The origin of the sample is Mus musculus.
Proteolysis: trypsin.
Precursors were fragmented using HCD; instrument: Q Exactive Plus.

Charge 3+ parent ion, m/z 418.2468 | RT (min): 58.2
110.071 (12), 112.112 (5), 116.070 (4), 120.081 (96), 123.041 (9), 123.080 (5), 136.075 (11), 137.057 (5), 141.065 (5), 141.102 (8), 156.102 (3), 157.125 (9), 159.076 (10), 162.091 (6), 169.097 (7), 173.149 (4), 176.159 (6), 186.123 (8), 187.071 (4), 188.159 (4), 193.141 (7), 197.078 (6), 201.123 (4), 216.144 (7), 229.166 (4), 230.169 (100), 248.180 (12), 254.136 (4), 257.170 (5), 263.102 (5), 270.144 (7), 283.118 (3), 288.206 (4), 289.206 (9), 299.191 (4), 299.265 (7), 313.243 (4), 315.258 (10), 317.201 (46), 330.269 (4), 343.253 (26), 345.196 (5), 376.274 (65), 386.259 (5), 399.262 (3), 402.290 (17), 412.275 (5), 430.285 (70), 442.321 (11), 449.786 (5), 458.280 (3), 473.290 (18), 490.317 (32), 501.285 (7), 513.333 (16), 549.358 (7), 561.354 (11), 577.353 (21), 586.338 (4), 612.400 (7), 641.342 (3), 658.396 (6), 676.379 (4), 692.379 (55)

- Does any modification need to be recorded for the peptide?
  Yes. What should be reported: a TMT 6/10/11-plex tag on the N-terminus and a TMT 6/10/11-plex tag on K7.

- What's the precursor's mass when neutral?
  Applying (m/z − 1.00728) × 3 yields 1251.719 Da.

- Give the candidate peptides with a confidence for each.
  * [+229.1629]-SLFDANK[+229.1629] [high]

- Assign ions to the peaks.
  230.169 whole tag, 120.081 imm(F), 430.285 b2, 376.274 y1, 692.379 b4, 317.201 b1, 490.317 y2, 577.353 b3, 473.290 y2-NH3, 402.290 a2, 561.354 y3, 159.076 internal-DA-CO, 289.206 a1, 549.358 a3, 263.102 internal-FD, 412.275 b2-H2O, 187.071 internal-DA, 676.379 y4